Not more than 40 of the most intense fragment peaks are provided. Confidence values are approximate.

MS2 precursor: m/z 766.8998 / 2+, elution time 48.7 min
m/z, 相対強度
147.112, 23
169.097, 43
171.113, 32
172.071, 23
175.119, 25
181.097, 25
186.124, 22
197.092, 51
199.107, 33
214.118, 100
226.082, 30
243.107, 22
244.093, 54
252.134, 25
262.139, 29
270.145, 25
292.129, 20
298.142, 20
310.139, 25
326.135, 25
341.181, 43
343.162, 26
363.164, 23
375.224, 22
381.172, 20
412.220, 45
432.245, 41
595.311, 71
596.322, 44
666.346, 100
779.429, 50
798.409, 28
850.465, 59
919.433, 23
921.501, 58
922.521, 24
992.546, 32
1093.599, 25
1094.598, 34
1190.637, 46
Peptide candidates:
  VNEPTAAAIAYGLDK [leaning, 70%]
  VNEPTAAALAYGLDK [doubtful, 25%]
Labelled peaks (top candidate): 147.112 = y1, 171.113 = int GL, 181.097 = int PT-H2O, 186.124 = a2, 197.092 = b2-NH3, 199.107 = int PT, 214.118 = b2, 226.082 = int NE-H2O, 244.093 = int NE, 252.134 = int PTA-H2O, 262.139 = y2, 270.145 = int PTA, 292.129 = int AYG, 326.135 = b3-NH3, 341.181 = int PTAA, 343.162 = b3, 375.224 = y3, 412.220 = int PTAAA, 432.245 = y4, 595.311 = y5, 666.346 = y6, 779.429 = y7, 850.465 = y8, 921.501 = y9, 992.546 = y10, 1093.599 = y11, 1190.637 = y12

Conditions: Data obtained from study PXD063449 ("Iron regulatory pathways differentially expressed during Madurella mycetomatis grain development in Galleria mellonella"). Sample organism: Madurella mycetomatis. The sample: strain: MM55; material: mycelia; treatment: iron limitation; time: 7 days; medium: iron-deplete yeast nitrogen base with glucose and glutamine, pH 6.5; extract: SDS lysate, FASP tryptic digest. Digestion protease: trypsin. The instrument was Q Exactive, and the fragmentation method was HCD.